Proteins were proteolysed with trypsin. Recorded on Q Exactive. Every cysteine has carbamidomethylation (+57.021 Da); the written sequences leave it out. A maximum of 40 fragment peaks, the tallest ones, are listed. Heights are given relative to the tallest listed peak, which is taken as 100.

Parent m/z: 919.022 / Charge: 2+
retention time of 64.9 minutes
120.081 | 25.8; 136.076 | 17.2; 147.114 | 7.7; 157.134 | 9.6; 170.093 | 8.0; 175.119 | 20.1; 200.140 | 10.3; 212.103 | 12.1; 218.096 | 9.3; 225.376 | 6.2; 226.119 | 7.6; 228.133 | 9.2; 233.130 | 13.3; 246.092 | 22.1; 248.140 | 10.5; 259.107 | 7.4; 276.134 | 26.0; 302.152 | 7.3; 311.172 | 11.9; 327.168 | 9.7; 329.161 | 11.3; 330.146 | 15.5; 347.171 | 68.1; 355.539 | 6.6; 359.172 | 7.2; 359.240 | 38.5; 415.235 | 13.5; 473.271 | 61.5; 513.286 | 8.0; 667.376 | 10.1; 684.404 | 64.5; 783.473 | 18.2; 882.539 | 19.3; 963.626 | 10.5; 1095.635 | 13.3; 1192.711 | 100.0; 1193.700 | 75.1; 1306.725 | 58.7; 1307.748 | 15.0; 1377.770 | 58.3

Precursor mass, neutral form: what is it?
1836.029 Da; that is (m/z − 1.00728) times 2.

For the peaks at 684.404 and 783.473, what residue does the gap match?
gap=99.069; residue=valine (V); residue mass=99.068

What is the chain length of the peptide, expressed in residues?
Its length is 17 residues.

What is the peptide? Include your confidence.
QFAIANPNVVVPLDALR
Match probability: 99%

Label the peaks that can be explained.
y11 1192.711 | b3 347.171 | y6 684.404 | y3 359.240 | b2 276.134 | imm(F) 120.081 | y1 175.119 | y8 882.539 | y7 783.473 | b3-NH3 330.146 | int(NP) 212.103 | int(PNV) 311.172 | b3-H2O 329.161 | a2 248.140 | y6-NH3 667.376 | b5-H2O 513.286 | b2-NH3 259.107

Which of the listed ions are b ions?
b2 and b3.

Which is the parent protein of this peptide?
Sarcosine reductase complex component B subunitalpha (TPE_0160, S6A2H8, Treponema pedis), residues 281 to 297.

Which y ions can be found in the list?
y1, y3, y6, y7, y8 and y11.